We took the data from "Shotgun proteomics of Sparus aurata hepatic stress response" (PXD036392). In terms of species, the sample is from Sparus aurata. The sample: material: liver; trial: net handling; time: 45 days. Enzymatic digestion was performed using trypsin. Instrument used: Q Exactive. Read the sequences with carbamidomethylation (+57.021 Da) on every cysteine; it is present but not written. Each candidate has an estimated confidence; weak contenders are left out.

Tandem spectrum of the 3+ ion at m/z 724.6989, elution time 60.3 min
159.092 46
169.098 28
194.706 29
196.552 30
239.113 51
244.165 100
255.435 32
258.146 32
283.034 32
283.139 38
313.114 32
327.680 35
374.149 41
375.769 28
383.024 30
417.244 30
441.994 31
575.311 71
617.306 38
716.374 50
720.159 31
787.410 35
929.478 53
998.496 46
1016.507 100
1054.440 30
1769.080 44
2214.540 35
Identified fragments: 244.165: y2, 617.306: y5, 716.374: y6, 787.410: y7, 929.478: b8, 1016.507: b9, 998.496: b9-H2O, 258.146: LGS internal, 283.139: PAN internal, 374.149: VNC internal
Rank 1: KIVCEELGSPANSAVNCVPK [90%]
Mods: only the fixed ones
Formula: C91H154N26O31S2
Mass error: +1.6 ppm
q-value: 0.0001
Stretches of unproven order: K1-G8, P10-S13, N16-V18, P19-K20